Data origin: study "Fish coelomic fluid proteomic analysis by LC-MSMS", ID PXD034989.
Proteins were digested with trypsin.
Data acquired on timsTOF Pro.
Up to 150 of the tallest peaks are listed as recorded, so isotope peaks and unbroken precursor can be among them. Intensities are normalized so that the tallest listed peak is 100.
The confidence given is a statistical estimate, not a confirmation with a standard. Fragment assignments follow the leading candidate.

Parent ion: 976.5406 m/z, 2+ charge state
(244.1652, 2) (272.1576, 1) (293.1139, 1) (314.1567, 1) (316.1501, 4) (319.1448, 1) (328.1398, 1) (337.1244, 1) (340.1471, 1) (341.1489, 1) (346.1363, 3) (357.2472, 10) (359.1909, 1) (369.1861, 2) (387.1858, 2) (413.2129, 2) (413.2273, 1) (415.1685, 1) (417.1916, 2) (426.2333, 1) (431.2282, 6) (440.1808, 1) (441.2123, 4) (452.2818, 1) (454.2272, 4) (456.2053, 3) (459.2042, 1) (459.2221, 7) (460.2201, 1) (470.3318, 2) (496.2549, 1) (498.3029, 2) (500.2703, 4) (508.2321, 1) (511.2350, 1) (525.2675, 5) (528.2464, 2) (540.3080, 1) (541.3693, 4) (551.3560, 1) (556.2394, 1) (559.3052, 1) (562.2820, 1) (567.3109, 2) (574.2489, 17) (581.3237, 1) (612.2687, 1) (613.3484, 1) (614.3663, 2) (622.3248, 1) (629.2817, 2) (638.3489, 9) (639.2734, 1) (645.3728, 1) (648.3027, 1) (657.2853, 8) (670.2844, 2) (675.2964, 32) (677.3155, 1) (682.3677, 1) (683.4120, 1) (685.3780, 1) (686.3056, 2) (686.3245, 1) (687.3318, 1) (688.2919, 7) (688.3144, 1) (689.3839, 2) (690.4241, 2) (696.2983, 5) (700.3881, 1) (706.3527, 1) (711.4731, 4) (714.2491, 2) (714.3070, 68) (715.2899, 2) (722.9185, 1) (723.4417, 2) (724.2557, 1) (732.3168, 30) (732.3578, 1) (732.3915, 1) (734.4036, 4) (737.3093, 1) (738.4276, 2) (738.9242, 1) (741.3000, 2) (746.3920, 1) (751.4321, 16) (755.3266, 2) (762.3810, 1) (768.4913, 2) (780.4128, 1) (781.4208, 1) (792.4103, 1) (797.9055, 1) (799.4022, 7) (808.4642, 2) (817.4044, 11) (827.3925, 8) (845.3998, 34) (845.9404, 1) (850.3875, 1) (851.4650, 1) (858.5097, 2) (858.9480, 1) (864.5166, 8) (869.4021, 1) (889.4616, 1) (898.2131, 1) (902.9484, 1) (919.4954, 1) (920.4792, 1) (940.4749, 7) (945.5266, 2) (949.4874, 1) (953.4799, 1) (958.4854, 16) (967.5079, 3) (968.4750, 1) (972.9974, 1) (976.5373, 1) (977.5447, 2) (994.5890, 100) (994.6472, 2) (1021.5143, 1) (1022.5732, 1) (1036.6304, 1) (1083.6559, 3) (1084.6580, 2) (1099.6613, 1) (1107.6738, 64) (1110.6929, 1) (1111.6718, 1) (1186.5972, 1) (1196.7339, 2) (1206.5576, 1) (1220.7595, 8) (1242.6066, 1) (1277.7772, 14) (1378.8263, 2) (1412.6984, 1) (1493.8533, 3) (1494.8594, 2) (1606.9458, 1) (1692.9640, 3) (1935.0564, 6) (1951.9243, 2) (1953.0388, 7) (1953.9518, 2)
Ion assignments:
* 244.1652 = y2+ +PK
* 357.2472 = y3+ +L
* 470.3318 = y4+ +I
* 541.3693 = y5+ +A
* 768.4913 = y7+ +NI
* 994.5890 = y9+ +PE
* 1107.6738 = y10+ +L
* 1220.7595 = y11+ +I
* 1277.7772 = y12+ +G
* 1378.8263 = y13+ +T
* 1493.8533 = y14+ +D
* 1606.9458 = y15+ +L
* 346.1363 = b3+ +[Gln->pyro-Glu]-QFS
* 459.2221 = b4+ +L
* 574.2489 = b5+ +D
* 675.2964 = b6+ +T
* 732.3168 = b7+ +G
* 845.3998 = b8+ +I
* 958.4854 = b9+ +L
* 738.4276 = y14-H2O++
* 441.2123 = b4-H2O+
* 556.2394 = b5-H2O+
* 657.2853 = b6-H2O+
* 714.3070 = b7-H2O+
* 715.2899 = b7-NH3+
* 827.3925 = b8-H2O+
* 940.4749 = b9-H2O+
* 431.2282 = a4+
* 817.4044 = a8+
* 976.5373 = parent++
* 272.1576 = int TGI
* 316.1501 = int SLD
* 387.1858 = int LDTG
* 454.2272 = int LPEN
* 525.2675 = int PENIA
* 638.3489 = int PENIAI
* 738.9242 = y14-H2O++ isotope
* 1494.8594 = y14+ isotope
Match: [Gln->pyro-Glu]-QFSLDTGILPENIAILPK (0.99)
Modifications: cyclisation to pyroglutamate on the N-terminus
Theoretical neutral mass: 1951.0666 Da
Precursor error: +0.0 ppm
Cleavages seen: 12 of 17
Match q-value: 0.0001
Neutral mass: 1951.067 Da